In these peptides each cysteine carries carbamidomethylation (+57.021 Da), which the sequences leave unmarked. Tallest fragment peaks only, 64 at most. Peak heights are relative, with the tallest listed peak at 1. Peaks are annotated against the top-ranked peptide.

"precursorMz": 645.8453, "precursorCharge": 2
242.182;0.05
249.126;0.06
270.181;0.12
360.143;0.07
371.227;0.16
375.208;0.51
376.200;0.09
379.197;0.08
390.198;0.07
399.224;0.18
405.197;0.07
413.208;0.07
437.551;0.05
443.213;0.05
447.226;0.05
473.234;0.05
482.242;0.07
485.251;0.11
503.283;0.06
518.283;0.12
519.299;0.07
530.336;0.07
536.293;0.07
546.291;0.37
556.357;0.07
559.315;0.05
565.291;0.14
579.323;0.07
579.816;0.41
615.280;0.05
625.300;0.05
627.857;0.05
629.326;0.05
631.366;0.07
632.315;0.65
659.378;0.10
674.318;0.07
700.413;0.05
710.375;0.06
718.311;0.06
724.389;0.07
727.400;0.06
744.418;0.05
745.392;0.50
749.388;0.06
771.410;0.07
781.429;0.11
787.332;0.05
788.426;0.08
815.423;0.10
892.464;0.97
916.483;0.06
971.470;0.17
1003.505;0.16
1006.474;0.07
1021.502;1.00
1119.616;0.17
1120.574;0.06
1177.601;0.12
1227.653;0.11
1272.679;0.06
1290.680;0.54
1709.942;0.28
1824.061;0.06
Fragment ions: a3 = 242.18, b3 = 270.18, a4 = 371.23, y3 = 375.21, b4 = 399.22, b5 = 546.29, y5-NH3 = 615.28, y5 = 632.32, b6 = 659.38, y6 = 745.39, b7 = 788.43, y7 = 892.46, b8 = 916.48, y8-H2O = 1003.51, y8 = 1021.50, y9 = 1120.57, y10 = 1177.60, p = 1290.68
Peptide call: LGVEFLEQPMK
Confidence: 99%
PTMs: none; Chemical formula: C59H95N13O17S; Mass error: +5.5 ppm; Matched intensity: 59%; Bonds covered: 8 of 10; From protein: L-Ala-D/L-amino acid epimerase (Fjoh_2168, A5FHW9); Location: 198-208; Organism: Flavobacterium johnsoniae; Neutral mass: 1289.676 Da; Order taken from the database: P9-K11

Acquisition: Organism of origin: Flavobacterium johnsoniae. Protease used: trypsin. MS/MS acquired on timsTOF Pro.